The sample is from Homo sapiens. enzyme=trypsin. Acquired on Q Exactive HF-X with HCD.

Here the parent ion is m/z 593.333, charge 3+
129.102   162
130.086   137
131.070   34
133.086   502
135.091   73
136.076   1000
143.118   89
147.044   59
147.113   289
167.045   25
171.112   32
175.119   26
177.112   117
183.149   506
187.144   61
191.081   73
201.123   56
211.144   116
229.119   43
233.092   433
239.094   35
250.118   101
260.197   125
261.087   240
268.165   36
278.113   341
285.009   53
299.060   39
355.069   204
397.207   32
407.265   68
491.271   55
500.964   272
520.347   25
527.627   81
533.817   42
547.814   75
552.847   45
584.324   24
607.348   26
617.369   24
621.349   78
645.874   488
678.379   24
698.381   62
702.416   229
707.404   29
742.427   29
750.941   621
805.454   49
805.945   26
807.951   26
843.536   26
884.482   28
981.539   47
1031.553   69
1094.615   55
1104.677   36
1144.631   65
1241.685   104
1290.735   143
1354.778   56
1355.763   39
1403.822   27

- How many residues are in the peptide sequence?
  A total of 15 residues.

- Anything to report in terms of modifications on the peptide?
  None to report.

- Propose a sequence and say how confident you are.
  #1 YNPIGESVLREIFIK - 99%

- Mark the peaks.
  [(129.102, "y(1)-H2O"), (130.086, "y(1)-NH3"), (136.076, "immonium Y"), (143.118, "internal-IG-CO"), (147.113, "y(1)"), (171.112, "internal-IG"), (183.149, "internal-PI-CO"), (211.144, "internal-PI"), (250.118, "a(2)"), (260.197, "y(2)"), (261.087, "b(2)-NH3"), (268.165, "internal-PIG"), (278.113, "b(2)"), (397.207, "internal-PIGE"), (407.265, "y(3)"), (500.964, "y(13)+++"), (520.347, "y(4)"), (552.847, "y(9)++"), (617.369, "y(10)++"), (645.874, "y(11)++"), (702.416, "y(12)++"), (742.427, "y(13)-NH3++"), (750.941, "y(13)++"), (1104.677, "y(9)"), (1290.735, "y(11)"), (1403.822, "y(12)")]